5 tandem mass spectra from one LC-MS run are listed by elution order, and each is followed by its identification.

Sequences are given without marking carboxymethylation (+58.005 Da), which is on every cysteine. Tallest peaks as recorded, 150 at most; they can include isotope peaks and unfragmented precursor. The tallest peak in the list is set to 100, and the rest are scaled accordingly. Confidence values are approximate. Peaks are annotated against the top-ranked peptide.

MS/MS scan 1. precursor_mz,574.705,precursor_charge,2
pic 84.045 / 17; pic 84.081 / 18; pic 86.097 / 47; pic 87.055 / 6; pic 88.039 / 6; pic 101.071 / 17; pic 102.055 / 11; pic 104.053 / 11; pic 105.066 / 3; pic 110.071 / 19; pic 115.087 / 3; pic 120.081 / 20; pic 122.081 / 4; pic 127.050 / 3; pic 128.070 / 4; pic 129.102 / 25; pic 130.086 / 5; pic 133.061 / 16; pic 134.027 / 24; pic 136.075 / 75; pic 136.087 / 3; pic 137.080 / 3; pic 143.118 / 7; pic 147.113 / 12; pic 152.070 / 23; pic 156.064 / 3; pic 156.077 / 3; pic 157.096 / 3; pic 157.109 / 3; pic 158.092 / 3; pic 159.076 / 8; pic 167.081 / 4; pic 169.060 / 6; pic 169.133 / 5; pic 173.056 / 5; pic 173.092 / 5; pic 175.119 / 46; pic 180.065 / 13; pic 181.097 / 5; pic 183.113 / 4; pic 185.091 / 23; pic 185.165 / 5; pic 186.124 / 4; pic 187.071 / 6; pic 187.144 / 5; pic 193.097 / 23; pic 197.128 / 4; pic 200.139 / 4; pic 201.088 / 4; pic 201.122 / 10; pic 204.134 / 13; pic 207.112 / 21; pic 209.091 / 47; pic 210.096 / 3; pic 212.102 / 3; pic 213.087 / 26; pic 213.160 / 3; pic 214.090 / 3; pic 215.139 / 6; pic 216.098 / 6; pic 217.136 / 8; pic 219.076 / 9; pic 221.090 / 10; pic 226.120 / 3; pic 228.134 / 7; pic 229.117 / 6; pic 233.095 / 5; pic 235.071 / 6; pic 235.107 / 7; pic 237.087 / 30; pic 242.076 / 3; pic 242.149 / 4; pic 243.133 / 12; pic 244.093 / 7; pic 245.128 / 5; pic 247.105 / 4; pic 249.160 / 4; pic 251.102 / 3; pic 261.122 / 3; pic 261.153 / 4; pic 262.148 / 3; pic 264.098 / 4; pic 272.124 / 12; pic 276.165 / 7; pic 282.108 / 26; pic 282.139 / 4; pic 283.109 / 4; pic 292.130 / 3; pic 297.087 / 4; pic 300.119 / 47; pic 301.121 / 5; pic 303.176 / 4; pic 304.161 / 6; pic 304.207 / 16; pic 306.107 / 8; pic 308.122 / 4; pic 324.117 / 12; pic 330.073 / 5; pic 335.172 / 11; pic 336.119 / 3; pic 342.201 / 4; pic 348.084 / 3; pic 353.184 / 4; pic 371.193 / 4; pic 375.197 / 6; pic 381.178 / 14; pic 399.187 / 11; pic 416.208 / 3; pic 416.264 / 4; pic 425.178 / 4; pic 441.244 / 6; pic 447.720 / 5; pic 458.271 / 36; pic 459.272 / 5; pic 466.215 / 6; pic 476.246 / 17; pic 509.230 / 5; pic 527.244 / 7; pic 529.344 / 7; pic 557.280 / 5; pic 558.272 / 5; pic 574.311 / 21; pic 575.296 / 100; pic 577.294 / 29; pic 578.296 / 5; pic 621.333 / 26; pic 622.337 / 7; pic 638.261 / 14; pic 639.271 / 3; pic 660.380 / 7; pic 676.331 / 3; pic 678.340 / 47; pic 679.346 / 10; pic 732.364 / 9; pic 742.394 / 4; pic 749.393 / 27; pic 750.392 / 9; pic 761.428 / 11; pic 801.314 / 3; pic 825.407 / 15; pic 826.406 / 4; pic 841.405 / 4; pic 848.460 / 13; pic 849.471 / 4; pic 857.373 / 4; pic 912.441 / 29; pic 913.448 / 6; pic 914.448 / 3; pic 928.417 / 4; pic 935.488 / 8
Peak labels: 147.113: y1; 204.134: y2; 335.172: y3; 466.215: y4; 638.261: y6; 187.071: b2; 348.084: b3; 129.102: y1-H2O; 130.086: y1-NH3; 186.124: y2-H2O; 169.060: b2-H2O; 330.073: b3-H2O; 102.055: a1; 159.076: a2; 84.045: imm. E-H2O; 84.081: imm. K-NH3; 88.039: imm. D; 104.053: imm. M; 136.075: imm. Y; 137.080: imm. Y M+1; 639.271: y6 M+1
Top hit: EGCYGDMMGK
Conf.: 90%

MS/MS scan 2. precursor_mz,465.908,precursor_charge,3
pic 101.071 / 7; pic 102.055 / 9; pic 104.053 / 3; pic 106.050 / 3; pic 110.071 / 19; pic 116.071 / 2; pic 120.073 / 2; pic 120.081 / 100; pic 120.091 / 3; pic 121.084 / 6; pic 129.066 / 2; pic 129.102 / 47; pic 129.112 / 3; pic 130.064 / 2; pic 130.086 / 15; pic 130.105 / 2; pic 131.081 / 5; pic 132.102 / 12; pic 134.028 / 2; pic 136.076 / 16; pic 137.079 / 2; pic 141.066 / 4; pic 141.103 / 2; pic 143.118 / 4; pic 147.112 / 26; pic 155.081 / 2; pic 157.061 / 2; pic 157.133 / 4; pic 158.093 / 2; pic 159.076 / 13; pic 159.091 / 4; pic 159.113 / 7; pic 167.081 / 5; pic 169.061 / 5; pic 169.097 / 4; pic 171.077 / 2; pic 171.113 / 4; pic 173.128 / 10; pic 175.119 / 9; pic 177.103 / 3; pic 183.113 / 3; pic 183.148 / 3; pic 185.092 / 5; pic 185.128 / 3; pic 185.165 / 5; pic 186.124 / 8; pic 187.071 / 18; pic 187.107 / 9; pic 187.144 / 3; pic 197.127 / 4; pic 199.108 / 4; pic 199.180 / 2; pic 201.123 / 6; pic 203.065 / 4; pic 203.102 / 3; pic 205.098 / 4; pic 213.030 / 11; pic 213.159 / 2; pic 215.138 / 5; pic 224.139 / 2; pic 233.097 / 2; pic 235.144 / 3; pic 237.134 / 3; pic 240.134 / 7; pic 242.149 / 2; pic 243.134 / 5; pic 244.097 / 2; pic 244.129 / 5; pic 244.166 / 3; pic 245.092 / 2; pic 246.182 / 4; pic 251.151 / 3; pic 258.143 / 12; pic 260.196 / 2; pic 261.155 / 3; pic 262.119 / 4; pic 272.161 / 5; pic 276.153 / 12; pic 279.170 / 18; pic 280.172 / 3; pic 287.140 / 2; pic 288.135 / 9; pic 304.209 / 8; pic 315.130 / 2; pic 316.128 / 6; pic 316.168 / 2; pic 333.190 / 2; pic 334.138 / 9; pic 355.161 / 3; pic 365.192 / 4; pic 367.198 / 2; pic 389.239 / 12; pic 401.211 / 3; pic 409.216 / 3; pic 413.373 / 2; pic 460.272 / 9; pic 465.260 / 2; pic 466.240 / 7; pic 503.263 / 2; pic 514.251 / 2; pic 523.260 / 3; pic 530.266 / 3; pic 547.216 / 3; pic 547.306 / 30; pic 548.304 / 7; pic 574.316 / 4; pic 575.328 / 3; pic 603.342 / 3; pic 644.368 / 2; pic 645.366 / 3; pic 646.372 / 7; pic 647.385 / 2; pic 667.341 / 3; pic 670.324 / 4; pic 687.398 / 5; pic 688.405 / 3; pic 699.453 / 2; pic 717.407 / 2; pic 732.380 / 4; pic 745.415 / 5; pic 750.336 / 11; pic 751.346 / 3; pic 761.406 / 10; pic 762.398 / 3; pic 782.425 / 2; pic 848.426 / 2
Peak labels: 147.112: y1; 276.153: y2; 389.239: y3; 460.272: y4; 547.306: y5; 646.372: y6; 761.406: y7; 848.426: y8; 186.124: b2; 333.190: b3; 750.336: b7; 129.102: y1-H2O; 130.086: y1-NH3; 258.143: y2-H2O; 523.260: y10-H2O^2; 169.097: b2-NH3; 316.168: b3-NH3; 158.093: b3-H2O^2; 530.266: b5-H2O; 272.161: int(SAI); 102.055: imm. E; 120.081: imm. F; 121.084: imm. F M+1; 548.304: y5 M+1; 751.346: b7 M+1
Top hit: GKFNTSDVSAIEK
Conf.: 99%
Taxon: Callithrix jacchus

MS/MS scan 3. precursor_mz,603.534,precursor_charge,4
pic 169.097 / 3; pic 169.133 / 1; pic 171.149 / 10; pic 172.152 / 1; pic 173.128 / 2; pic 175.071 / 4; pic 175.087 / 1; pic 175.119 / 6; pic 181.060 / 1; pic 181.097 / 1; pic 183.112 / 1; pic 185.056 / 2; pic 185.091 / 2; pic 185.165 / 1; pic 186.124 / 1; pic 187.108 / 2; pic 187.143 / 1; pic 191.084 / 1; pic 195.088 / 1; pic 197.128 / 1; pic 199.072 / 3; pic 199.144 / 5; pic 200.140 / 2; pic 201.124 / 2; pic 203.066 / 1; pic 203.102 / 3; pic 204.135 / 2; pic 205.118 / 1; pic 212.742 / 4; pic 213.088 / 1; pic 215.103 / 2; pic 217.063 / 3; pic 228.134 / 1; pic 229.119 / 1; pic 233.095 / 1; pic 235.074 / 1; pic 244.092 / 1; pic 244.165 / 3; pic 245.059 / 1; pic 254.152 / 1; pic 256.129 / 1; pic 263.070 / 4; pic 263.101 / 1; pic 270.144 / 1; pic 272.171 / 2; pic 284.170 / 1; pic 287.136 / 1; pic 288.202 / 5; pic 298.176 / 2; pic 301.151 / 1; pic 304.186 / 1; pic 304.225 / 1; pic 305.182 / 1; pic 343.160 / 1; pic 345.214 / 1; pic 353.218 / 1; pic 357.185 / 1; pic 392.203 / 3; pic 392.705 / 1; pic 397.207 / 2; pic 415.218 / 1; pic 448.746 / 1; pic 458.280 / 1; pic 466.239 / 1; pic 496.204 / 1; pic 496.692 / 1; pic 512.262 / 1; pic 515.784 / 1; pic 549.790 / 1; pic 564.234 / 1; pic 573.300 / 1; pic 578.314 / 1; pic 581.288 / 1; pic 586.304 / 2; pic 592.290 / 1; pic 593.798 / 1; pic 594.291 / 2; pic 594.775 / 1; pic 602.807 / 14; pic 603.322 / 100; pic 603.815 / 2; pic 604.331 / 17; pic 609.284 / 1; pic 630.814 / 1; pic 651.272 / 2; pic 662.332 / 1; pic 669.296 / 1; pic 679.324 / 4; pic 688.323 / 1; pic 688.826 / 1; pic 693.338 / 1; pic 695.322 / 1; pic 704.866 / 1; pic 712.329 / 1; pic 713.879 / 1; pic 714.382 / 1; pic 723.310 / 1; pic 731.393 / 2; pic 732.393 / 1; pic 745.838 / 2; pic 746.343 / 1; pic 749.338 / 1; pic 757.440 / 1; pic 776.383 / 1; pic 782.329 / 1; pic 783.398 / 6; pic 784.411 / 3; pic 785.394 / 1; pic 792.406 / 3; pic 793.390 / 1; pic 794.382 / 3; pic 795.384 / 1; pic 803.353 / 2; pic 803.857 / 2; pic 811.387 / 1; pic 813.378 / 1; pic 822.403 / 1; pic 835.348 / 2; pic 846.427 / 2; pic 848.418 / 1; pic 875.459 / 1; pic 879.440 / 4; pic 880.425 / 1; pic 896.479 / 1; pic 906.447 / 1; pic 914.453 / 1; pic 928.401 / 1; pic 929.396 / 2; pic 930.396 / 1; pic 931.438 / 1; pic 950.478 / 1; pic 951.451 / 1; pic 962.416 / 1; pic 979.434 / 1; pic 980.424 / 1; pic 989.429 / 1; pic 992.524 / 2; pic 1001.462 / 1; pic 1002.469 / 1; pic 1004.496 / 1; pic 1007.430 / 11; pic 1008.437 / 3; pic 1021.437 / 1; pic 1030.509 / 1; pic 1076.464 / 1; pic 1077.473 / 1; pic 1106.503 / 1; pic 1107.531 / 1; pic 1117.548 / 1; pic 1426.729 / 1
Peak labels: 305.182: y3; 578.314: y6; 693.338: y7; 794.382: y8; 931.438: y9; 1030.509: y10; 1117.548: y11; 1426.729: y14; 713.879: y14^2; 263.070: b2; 200.140: y2-H2O; 201.124: y2-NH3; 776.383: y8-H2O; 704.866: y14-H2O^2; 199.072: b2-CH4SO; 245.059: b2-H2O; 235.074: a2; 714.382: y14^2 M+1; 795.384: y8 M+1
Top hit: M[Oxidation]DPASSGEGHPVLSVHTDTTASAK
Conf.: 90%
Taxon: Callithrix jacchus
Probable second peptide in the scan: VDLSISEQSTK, charge 2, m/z 603.81; its peaks: 215.103: b2; 415.218: b4; 592.290: y5; 679.324: y6; 792.406: y7; 879.440: y8; 992.524: y9

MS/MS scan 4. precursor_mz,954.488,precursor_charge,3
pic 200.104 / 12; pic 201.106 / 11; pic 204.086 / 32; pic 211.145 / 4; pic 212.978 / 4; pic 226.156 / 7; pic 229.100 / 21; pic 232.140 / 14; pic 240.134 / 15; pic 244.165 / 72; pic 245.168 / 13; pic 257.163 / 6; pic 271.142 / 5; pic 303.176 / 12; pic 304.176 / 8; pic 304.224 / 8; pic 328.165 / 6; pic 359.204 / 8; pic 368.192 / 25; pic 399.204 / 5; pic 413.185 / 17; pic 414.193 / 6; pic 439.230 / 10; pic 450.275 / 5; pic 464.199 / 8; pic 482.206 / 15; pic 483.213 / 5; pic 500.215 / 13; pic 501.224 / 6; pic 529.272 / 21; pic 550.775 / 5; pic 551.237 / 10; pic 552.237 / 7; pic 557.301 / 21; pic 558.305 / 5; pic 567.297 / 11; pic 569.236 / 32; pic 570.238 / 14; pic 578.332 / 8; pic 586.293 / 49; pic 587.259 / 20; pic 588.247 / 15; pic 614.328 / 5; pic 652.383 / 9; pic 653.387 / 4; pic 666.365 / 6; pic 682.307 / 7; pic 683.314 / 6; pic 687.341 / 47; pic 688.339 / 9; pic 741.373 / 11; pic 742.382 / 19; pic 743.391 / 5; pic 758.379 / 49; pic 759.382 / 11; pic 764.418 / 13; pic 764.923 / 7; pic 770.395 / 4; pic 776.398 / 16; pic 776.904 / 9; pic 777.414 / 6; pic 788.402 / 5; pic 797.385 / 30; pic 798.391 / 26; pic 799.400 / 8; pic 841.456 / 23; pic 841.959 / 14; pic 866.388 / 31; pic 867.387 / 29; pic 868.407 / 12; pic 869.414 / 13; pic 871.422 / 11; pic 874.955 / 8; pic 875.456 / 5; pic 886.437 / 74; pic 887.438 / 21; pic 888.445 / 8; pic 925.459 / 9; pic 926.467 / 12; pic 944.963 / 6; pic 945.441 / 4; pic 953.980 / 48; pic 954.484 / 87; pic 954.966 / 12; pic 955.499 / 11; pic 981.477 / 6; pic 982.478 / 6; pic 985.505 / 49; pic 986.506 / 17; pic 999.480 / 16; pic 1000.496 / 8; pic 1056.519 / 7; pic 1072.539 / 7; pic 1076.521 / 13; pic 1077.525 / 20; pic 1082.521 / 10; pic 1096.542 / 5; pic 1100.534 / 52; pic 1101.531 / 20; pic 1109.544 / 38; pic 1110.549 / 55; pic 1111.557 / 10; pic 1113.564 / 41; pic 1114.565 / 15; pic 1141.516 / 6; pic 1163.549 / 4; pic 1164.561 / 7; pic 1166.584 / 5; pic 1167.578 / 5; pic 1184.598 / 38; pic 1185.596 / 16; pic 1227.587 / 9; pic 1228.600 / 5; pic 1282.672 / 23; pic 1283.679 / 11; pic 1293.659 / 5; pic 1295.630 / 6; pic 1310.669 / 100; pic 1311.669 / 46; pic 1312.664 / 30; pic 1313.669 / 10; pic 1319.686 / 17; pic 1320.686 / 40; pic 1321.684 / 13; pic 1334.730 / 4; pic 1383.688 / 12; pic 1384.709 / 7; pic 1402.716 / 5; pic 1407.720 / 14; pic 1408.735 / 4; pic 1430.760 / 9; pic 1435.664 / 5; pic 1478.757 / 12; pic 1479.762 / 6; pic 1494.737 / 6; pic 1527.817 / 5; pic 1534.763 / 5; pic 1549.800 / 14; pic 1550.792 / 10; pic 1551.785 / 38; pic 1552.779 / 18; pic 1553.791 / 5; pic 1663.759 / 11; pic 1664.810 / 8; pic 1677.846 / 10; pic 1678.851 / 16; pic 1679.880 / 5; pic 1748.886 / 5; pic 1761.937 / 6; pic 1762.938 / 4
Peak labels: 232.140: y2; 303.176: y3; 529.272: y5; 586.293: y6; 687.341: y7; 758.379: y8; 886.437: y9; 985.505: y10; 1113.564: y11; 1184.598: y12; 1383.688: y14; 1551.785: y16; 776.398: y16^2; 1761.937: y18; 557.301: b5; 614.328: b6; 742.382: b7; 871.422: b8; 999.480: b9; 1100.534: b10; 550.775: b10^2; 1310.669: b12; 1407.720: b13; 1478.757: b14; 1549.800: b15; 1677.846: b16; 1748.886: b17; 874.955: b17^2; 869.414: y9-NH3; 1096.542: y11-NH3; 1166.584: y12-H2O; 1167.578: y12-NH3; 1295.630: y13-NH3; 1534.763: y16-NH3; 981.477: b9-H2O; 1082.521: b10-H2O; 359.204: a3; 1072.539: a10; 1282.672: a12; 954.484: precursor^3; 200.104: int(AQ); 211.145: int(PL); 240.134: int(PAA); 271.142: int(AAQ); 368.192: int(PAAQ); 439.230: int(PAAQA); 578.332: int(PLPAAQ); 558.305: b5 M+1; 688.339: y7 M+1; 743.391: b7 M+1; 759.382: y8 M+1; 776.904: y16^2 M+1; 875.456: b17^2 M+1; 887.438: y9 M+1; 888.445: y9 M+2; 982.478: b9-H2O M+1; 986.506: y10 M+1; 1101.531: b10 M+1; 1114.565: y11 M+1; 1185.596: y12 M+1; 1283.679: a12 M+1; 1311.669: b12 M+1; 1312.664: b12 M+2; 1313.669: b12 M+3; 1408.735: b13 M+1; 1479.762: b14 M+1; 1550.792: b15 M+1; 1552.779: y16 M+1; 1553.791: y16 M+2; 1678.851: b16 M+1; 1762.938: y18 M+1
Top hit: RTEGLGQEQTPLPAAQAQVQATGPEAGR
Conf.: 99%
Taxon: Callithrix jacchus

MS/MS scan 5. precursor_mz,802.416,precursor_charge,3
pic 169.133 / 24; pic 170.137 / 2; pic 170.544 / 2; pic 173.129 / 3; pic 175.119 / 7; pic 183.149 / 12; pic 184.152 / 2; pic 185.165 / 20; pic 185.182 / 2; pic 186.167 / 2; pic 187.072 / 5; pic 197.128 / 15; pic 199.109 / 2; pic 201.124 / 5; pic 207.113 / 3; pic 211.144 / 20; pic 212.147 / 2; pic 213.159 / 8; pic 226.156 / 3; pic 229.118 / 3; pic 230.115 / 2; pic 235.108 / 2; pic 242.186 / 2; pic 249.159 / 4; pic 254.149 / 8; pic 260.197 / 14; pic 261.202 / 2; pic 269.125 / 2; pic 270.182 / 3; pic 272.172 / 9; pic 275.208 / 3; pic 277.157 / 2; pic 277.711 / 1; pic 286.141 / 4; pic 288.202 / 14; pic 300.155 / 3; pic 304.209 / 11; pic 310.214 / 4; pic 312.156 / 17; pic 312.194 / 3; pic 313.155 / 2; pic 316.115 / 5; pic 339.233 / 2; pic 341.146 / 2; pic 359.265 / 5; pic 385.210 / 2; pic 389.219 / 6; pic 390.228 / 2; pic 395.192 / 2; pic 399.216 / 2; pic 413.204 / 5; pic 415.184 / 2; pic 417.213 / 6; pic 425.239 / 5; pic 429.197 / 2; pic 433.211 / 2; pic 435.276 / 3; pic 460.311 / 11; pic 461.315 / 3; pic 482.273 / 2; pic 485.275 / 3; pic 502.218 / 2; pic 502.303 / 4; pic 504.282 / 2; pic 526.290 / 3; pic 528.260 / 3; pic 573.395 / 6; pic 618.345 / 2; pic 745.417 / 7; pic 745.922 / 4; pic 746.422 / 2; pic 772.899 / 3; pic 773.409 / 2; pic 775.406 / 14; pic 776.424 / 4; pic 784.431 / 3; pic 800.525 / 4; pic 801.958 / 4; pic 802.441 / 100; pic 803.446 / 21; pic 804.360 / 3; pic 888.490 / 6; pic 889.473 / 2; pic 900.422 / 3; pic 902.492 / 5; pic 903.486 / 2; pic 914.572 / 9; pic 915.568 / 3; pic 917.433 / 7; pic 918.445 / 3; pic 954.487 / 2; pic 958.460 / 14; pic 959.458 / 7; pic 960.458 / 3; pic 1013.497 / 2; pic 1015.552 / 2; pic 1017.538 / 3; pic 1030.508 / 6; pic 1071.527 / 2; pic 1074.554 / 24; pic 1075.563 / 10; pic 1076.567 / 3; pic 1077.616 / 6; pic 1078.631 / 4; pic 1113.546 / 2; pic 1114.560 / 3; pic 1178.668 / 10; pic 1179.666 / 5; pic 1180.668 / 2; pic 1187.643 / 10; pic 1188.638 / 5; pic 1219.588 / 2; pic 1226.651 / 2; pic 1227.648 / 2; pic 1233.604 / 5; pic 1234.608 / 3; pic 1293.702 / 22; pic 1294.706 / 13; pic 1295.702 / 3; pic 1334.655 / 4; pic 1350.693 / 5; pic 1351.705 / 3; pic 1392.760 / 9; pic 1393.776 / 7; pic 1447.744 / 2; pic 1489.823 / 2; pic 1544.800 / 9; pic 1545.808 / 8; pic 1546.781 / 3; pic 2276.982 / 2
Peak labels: 275.208: y2; 390.228: y3; 618.345: y5; 902.492: y8; 1233.604: y11; 1334.655: y12; 1447.744: y13; 1544.800: y14; 772.899: y14^2; 213.159: b2; 270.182: b3; 399.216: b4; 528.260: b5; 185.165: a2; 242.186: a3; 186.167: a2 M+1; 1234.608: y11 M+1; 1545.808: y14 M+1
Top hit: VLGEEVSFPLTGCLGQVVEDKK
Conf.: 90%
Taxon: Callithrix jacchus
Probable second peptide in the scan: IPVDTYNNILTVLK, charge 2, m/z 801.96; its peaks: 211.144: b2; 260.197: y2; 310.214: b3; 359.265: y3; 425.239: b4; 460.311: y4; 526.290: b5; 573.395: y5; 800.525: y7; 917.433: b8; 1178.668: y10; 1293.702: y11; 1392.760: y12; 1489.823: y13

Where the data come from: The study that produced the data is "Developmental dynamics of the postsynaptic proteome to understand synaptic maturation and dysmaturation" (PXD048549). Organisms in this study: Callithrix jacchus and Mus musculus. The sample: health: normal; time: adult; extract: postsynaptic density fraction. Proteolysis: trypsin. The instrument in this experiment was Q Exactive HF-X; ions were fragmented by HCD.